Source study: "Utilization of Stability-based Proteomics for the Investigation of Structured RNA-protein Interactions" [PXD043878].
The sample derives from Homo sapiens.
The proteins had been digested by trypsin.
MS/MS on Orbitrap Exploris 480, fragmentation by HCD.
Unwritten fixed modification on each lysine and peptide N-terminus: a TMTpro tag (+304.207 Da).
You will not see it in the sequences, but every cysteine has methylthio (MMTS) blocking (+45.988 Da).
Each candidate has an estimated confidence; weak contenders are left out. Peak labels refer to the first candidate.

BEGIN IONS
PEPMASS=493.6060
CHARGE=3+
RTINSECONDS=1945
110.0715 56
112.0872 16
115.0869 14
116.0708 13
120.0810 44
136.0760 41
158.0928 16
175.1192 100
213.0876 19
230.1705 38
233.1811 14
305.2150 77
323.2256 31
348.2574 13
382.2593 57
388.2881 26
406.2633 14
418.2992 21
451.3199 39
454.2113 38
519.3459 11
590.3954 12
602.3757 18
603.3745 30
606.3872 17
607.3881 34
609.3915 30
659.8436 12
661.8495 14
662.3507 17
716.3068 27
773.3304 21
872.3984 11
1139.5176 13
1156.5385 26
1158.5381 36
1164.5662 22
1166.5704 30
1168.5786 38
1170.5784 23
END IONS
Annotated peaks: 175.1192: y(1), 382.2593: y(4)^2, 454.2113: b(1), 716.3068: b(3), 773.3304: b(4), 872.3984: b(5), 158.0928: y(1)-17, 590.3954: y(2)-17, 112.0872: Imm-R-17, 120.0810: Imm-F, 305.2150: tag ion
Best hit: CFDGVKR
Confidence in the match: confident, 98%
Observed mass: 1477.796 Da
Order not shown by the fragments: F2-D3